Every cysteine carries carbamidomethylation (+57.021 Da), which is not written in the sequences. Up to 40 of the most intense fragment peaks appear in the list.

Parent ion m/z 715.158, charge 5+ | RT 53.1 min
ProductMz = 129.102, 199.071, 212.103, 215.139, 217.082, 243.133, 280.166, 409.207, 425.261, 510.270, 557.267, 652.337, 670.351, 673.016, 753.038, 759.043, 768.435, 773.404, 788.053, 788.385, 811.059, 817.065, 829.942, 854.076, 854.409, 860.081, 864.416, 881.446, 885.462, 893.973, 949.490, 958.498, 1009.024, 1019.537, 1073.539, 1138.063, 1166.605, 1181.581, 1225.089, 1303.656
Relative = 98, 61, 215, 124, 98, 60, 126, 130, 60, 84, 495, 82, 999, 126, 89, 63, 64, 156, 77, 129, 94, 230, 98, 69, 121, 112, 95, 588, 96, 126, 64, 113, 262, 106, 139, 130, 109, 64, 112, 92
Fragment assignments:
ion	m/z
y_3+	425.26
y_6+	768.44
y_8+	1019.54
y_8++	510.27
y_9+	1166.61
y_10+	1303.66
y_10++	652.34
y_12++	773.40
y_13++	829.94
y_14++	893.97
y_15++	958.50
y_16++	1009.02
y_16+++	673.02
y_17++	1073.54
y_18++	1138.06
y_18+++	759.04
y_19++	1181.58
y_19+++	788.05
y_20++	1225.09
y_20+++	817.07
y_21+++	860.08
b_4+	557.27
b_5+	670.35
b_7+	881.45
y_14-NH3++	885.46
y_15-H2O++	949.49
b_7-NH3+	864.42
a_1+	129.10
ES-H2O internal	199.07
PN internal	212.10
TL internal	215.14
ES internal	217.08
LE internal	243.13
y_19+++ iso1	788.39
Hits:
#1 (+43.01)-IREDLPNLESSEETEQINKHFHNTLEHLR (prob. 99%)
Elemental formula: C152H239N47O53; Calculated mass: 3570.7451 Da; Intensity explained: 90%; Species: Homo sapiens; Measured neutral mass: 3570.754 Da

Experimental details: Sample species: Homo sapiens. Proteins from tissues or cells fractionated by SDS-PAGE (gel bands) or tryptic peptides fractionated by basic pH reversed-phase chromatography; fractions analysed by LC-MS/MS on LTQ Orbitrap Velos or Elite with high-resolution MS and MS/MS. Conditions of this sample: clinical group: histologically normal; time: adult; material: natural killer cells; extract: basic reversed-phase peptide fractionation; method: basic reversed-phase fractionation, LTQ Orbitrap Elite; fraction: 03. Digestion protease: trypsin. Which fragmentation method? HCD.